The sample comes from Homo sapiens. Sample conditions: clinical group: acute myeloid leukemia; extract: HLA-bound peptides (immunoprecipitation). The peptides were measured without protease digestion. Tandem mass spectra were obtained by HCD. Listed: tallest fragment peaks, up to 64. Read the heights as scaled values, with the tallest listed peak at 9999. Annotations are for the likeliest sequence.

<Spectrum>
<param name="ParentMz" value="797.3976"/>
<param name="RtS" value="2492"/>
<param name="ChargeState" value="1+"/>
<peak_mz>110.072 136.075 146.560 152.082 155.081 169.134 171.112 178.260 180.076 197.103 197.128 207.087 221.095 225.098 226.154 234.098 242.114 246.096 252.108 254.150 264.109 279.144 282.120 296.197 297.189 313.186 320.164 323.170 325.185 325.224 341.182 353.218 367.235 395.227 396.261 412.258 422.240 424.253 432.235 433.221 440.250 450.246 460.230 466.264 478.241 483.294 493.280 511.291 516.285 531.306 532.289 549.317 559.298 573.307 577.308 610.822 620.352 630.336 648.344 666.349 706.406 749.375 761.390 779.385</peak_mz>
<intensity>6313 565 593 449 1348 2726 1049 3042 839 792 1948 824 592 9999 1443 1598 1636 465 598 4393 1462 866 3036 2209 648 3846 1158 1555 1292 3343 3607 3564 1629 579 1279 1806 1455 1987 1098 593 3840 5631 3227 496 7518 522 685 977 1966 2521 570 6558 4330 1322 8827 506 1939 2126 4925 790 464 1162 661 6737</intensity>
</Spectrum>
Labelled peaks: 221.10 y(2), 320.16 y(3), 516.29 y(5), 573.31 y(6), 225.10 b(2), 282.12 b(3), 478.24 b(5), 577.31 b(6), 648.34 b(7), 460.23 b(5)-H2O, 559.30 b(6)-H2O, 630.34 b(7)-H2O, 197.10 a(2), 450.25 a(5), 549.32 a(6), 620.35 a(7), 779.39 p-H2O, 155.08 internal GP, 169.13 internal PV-CO, 171.11 internal VA, 197.13 internal PV, 242.11 internal SGP, 254.15 internal GPV, 296.20 internal PVV, 341.18 internal SGPV, 353.22 internal GPVV, 367.24 internal PVVA, 110.07 Imm-H
Call: HSGPVVAM, very high, 99%
PTMs: none | Monoisotopic mass: 796.3902 Da | Protein match: Nucleoside diphosphate kinase A (NME1, P15531) | Protein positions: 69-76 | Species: Homo sapiens | Precursor neutral mass: 796.390 Da | Residues whose order the peaks leave open: H1-S2, P4-V5